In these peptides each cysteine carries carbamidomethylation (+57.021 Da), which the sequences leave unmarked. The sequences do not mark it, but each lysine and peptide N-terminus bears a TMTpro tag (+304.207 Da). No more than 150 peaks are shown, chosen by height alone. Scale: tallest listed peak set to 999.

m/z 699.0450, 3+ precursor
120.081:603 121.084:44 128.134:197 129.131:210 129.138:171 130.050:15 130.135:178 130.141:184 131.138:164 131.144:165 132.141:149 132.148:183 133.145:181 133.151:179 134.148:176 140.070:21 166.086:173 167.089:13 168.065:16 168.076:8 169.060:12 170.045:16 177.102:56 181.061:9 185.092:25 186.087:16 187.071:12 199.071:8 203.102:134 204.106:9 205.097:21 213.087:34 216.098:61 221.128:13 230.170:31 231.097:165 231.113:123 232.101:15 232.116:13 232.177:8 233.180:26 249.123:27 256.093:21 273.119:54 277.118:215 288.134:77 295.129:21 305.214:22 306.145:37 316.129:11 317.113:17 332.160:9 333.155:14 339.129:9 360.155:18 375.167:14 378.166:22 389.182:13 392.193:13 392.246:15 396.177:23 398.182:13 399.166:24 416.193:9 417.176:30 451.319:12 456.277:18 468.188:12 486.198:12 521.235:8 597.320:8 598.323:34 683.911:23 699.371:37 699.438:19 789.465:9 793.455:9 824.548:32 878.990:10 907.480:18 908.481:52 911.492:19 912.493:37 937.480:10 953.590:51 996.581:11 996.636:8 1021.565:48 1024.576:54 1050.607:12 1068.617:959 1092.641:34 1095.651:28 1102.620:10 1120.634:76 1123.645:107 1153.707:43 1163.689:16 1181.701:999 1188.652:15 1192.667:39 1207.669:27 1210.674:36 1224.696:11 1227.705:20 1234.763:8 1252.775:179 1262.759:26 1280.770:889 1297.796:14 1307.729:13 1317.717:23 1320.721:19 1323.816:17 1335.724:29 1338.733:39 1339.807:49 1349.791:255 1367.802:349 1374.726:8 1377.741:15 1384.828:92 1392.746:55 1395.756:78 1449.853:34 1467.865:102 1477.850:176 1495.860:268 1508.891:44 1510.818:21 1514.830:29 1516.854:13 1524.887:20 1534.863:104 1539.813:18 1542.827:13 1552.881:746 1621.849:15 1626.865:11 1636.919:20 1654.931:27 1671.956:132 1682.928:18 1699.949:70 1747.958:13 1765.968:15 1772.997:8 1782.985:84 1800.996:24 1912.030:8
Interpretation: SKEDLVSQGFTEF
Match confidence: very high, 99%
Next best: none close
Formula: C82[13C]14H149N17[15N]4O30; Theoretical neutral mass: 2094.1130 Da; Intensity explained: 83%; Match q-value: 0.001
Peak annotations: b5 = 1181.701 | b4 = 1068.617 | b6 = 1280.770 | b9 = 1552.881 | imm(F) = 120.081 | b7 = 1367.802 | b8 = 1495.860 | b7-H2O = 1349.791 | y2-H2O = 277.118 | reporter = 129.131 | reporter = 128.134 | reporter = 130.141 | reporter = 132.148 | reporter = 133.145 | reporter = 133.151 | a6 = 1252.775 | reporter = 130.135 | reporter = 134.148 | b8-H2O = 1477.850 | y1 = 166.086 | reporter = 129.138 | reporter = 131.144 | TE internal = 231.097 | reporter = 131.138 | reporter = 132.141 | TE-CO internal = 203.102 | a10 = 1671.956 | FT-H2O internal = 231.113 | b9-H2O = 1534.863 | a8 = 1467.865 | b11-H2O = 1782.985 | GFT-H2O internal = 288.134 | b10 = 1699.949 | SQ internal = 216.098 | GF-CO internal = 177.102 | SQG internal = 273.119 | b3 = 953.590 | a7 = 1339.807 | imm(F) isotope = 121.084 | a5 = 1153.707 | GFT internal = 306.145 | TE-H2O internal = 213.087 | b2 = 824.548 | FT internal = 249.123 | b6-H2O = 1262.759 | b11 = 1800.996 | y3 = 396.177 | intact tag = 305.214 | y3-H2O = 378.166 | GF internal = 205.097 | y2 = 295.129 | a9 = 1524.887 | b10-NH3 = 1682.928 | QG internal = 186.087 | b5-H2O = 1163.689 | TE internal isotope = 232.101 | b1 = 392.246 | QGF internal = 333.155 | FT-H2O internal isotope = 232.116 | y1 isotope = 167.089 | FT-CO internal = 221.128 | b4-H2O = 1050.607 | TE-CO internal isotope = 204.106 | a11 = 1772.997 | b12-H2O = 1912.030

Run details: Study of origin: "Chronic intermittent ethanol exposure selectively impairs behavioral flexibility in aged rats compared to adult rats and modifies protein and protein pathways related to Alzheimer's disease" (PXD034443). The biological source of the sample is Rattus norvegicus. Experimental condition: material: hippocampus; time: aged (70 weeks old at start); tmt mix: ethanol gavage and water gavage rats; fraction: 23. Proteins were proteolysed with trypsin. The measurements were made on Q Exactive HF.